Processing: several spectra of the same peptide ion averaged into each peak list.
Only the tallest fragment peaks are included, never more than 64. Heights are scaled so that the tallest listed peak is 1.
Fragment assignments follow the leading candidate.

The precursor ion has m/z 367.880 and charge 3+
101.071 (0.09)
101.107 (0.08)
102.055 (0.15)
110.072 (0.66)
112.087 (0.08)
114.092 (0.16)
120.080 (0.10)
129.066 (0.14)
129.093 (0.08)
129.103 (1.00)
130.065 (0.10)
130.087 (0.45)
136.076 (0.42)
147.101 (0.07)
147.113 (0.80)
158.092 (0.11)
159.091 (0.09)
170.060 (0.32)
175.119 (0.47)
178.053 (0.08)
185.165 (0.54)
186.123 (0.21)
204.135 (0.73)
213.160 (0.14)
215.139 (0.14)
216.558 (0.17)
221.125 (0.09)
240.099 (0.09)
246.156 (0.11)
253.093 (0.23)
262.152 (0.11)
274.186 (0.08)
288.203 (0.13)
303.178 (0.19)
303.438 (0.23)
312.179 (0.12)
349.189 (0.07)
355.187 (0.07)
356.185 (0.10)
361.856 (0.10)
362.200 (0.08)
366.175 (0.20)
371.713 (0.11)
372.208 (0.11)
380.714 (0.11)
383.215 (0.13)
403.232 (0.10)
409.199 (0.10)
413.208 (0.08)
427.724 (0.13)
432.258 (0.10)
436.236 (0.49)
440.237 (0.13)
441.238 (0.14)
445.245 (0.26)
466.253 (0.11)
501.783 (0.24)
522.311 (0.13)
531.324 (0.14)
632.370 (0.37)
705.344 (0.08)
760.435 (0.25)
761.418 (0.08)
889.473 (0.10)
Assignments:
| m/z | ion |
|---|---|
| 147.11 | y1 +K |
| 432.26 | y3 +RE |
| 531.32 | y4 +V |
| 632.37 | y5 +T |
| 760.44 | y6 +Q |
| 380.71 | y6(2+) |
| 889.47 | y7 +E |
| 445.25 | y7(2+) |
| 501.78 | y8(2+) +I |
| 213.16 | b2 +VI |
| 129.10 | y1-H2O |
| 130.09 | y1-NH3 |
| 130.07 | y2-NH3(2+) |
| 371.71 | y6-H2O(2+) |
| 372.21 | y6-NH3(2+) |
| 436.24 | y7-H2O(2+) |
| 185.17 | a2 |
| 362.20 | precursor-NH3(3+) |
| 101.07 | imm. Q |
| 101.11 | imm. K |
| 102.06 | imm. E |
| 112.09 | imm. R-NH3 |
Likeliest peptide: VIEQTVREK (99%)
Modified residues: none | Chemical formula: C47H84N14O16 | Monoisotopic mass: 1100.6190 Da | Explained intensity: 45% | From protein: Acetyl-coenzyme A carboxylase carboxyl transferase subunit beta (accD, P0A9Q5) | Location: 232-240

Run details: organism=Escherichia coli. Method used for fragmentation: HCD.